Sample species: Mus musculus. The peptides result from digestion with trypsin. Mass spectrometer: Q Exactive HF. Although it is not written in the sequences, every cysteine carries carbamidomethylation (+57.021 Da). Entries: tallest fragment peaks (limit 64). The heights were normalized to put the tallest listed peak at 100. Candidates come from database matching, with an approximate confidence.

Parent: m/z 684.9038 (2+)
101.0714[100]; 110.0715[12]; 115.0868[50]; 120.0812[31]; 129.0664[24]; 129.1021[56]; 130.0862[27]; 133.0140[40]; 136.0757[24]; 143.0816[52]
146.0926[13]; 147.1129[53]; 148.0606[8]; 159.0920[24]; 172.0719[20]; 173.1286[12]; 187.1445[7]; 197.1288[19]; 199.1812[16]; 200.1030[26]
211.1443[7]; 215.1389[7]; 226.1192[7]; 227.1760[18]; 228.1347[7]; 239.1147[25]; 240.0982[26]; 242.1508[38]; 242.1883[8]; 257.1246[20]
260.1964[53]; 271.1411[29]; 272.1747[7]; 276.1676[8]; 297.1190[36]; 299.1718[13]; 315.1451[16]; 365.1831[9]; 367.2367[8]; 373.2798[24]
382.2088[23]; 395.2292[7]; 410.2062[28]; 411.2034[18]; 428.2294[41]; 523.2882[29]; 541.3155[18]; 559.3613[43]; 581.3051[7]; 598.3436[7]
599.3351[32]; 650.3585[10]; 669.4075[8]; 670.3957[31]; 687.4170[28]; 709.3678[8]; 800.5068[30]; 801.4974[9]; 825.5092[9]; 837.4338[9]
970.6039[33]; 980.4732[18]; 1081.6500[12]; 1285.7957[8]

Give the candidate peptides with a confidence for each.
* AAQQGLLQWLLK, probability 99%

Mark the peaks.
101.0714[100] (imm. Q); 110.0715[12] (unassigned); 115.0868[50] (a2); 120.0812[31] (unassigned); 129.0664[24] (unassigned); 129.1021[56] (y1-18); 130.0862[27] (y1-17); 133.0140[40] (unassigned); 136.0757[24] (unassigned); 143.0816[52] (b2)
146.0926[13] (unassigned); 147.1129[53] (y1); 148.0606[8] (unassigned); 159.0920[24] (imm. W); 172.0719[20] (unassigned); 173.1286[12] (unassigned); 187.1445[7] (unassigned); 197.1288[19] (unassigned); 199.1812[16] (unassigned); 200.1030[26] (unassigned)
211.1443[7] (unassigned); 215.1389[7] (unassigned); 226.1192[7] (unassigned); 227.1760[18] (unassigned); 228.1347[7] (unassigned); 239.1147[25] (unassigned); 240.0982[26] (unassigned); 242.1508[38] (unassigned); 242.1883[8] (y2-18); 257.1246[20] (unassigned)
260.1964[53] (y2); 271.1411[29] (b3); 272.1747[7] (unassigned); 276.1676[8] (unassigned); 297.1190[36] (unassigned); 299.1718[13] (int. QGL); 315.1451[16] (unassigned); 365.1831[9] (unassigned); 367.2367[8] (unassigned); 373.2798[24] (y3)
382.2088[23] (unassigned); 395.2292[7] (unassigned); 410.2062[28] (unassigned); 411.2034[18] (unassigned); 428.2294[41] (int. LQW); 523.2882[29] (unassigned); 541.3155[18] (y9-17^2); 559.3613[43] (y4); 581.3051[7] (unassigned); 598.3436[7] (unassigned)
599.3351[32] (unassigned); 650.3585[10] (unassigned); 669.4075[8] (unassigned); 670.3957[31] (y5-17); 687.4170[28] (y5); 709.3678[8] (unassigned); 800.5068[30] (y6); 801.4974[9] (unassigned); 825.5092[9] (unassigned); 837.4338[9] (unassigned)
970.6039[33] (y8); 980.4732[18] (unassigned); 1081.6500[12] (y9-17); 1285.7957[8] (unassigned)

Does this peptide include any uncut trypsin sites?
No missed cleavages.

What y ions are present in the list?
y1, y2, y3, y4, y5, y6 and y8.

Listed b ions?
b2 and b3.

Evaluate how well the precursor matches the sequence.
The error is +0.4 ppm relative to the theoretical m/z of 684.9035.